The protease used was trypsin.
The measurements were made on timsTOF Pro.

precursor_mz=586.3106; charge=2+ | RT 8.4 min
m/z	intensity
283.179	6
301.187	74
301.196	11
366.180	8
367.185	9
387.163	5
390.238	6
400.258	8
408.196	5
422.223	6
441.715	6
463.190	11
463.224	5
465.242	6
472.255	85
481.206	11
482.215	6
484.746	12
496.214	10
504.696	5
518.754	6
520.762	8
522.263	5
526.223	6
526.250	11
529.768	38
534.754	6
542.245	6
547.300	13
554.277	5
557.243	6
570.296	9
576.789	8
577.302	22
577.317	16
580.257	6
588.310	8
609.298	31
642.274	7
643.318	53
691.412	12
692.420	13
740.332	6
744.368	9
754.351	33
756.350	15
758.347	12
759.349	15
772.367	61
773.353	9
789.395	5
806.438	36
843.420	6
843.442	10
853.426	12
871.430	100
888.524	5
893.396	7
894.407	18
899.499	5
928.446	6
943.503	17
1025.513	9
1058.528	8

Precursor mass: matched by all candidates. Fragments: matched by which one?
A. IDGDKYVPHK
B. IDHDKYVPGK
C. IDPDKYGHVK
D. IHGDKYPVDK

B fits best.

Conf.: confident
Ions assigned: {"283.179": "y3-H2O", "301.187": "y3", "366.180": "b3", "400.258": "y4", "463.190": "b4-H2O", "472.255": "y8++", "481.206": "b4", "484.746": "b8++", "496.214": "int(DHDK)", "520.762": "y9-H2O++", "529.768": "y9++", "577.302": "prec-H2O++", "609.298": "b5", "691.412": "y6", "744.368": "a6", "754.351": "b6-H2O", "772.367": "b6", "806.438": "y7", "843.442": "a7", "853.426": "b7-H2O", "871.430": "b7", "943.503": "y8", "1025.513": "b9", "1058.528": "y9"}